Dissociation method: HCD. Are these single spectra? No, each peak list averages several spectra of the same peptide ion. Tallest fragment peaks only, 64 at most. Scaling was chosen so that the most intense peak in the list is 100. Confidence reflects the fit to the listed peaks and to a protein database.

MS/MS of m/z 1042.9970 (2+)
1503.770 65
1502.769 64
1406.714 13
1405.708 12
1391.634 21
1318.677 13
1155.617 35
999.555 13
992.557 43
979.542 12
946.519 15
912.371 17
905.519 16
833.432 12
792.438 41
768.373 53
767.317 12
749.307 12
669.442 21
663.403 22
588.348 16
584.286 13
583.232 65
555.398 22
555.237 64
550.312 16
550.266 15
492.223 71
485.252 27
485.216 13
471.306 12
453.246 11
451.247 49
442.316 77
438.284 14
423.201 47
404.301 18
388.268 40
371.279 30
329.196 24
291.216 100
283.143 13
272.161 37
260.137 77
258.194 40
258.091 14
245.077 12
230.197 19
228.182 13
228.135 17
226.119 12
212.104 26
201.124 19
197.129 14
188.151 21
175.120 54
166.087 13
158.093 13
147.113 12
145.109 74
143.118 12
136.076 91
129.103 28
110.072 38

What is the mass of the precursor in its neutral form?
Multiplying (m/z − 1.00728) by 2 gives a neutral mass of 2083.979 Da.

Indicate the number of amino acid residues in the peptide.
Number of residues: 17.

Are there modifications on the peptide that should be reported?
Yes - an iTRAQ 4-plex tag on the N-terminus and carbamidomethylation on C3.

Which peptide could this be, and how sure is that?
[+144.1021]-DYC[+57.0215]PSYYSIGFGGVLSR
Probability correct: 99%

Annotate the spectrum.
  136.076 imm. Y
  145.109 intact tag
  158.093 y1-NH3
  175.120 y1
  260.137 b1
  423.201 b2
  555.237 a3
  583.232 b3
  588.348 y6
  749.307 b5-H2O
  767.317 b5
  792.438 y8
  905.519 y9
  912.371 b6-H2O
  992.557 y10
  1155.617 y11
  1318.677 y12
  1405.708 y13
  1406.714 y13 isotope
  1502.769 y14
  1503.770 y14 isotope

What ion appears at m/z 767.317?
The peak at m/z 767.317 is assigned to b5, which represents the first 5 residues (DYCPS), charge 1+.

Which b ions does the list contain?
b1, b2, b3 and b5.

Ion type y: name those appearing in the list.
y1, y6, y8, y9, y10, y11, y12, y13 and y14.